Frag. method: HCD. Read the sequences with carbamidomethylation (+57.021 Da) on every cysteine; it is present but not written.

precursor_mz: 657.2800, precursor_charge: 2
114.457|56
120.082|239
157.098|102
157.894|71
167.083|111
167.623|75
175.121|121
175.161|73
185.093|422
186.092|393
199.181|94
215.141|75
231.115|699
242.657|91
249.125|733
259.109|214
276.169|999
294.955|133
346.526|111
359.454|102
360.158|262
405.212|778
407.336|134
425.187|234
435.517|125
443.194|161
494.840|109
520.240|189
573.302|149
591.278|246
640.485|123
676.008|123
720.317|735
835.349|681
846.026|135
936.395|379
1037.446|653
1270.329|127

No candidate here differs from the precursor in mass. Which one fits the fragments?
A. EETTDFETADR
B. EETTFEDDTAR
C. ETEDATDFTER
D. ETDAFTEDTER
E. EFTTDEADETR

It is E, EFTTDEADETR. The b and y ions that match come to 2 for A, 1 for B, 2 for C, 3 for D and 9 for E.

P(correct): 99%
Annotated peaks:
175.121 y1
276.169 y2
405.212 y3
520.240 y4
591.278 y5
720.317 y6
835.349 y7
936.395 y8
1037.446 y9
259.109 b2-18
360.158 b3-18
249.125 a2
120.082 immonium F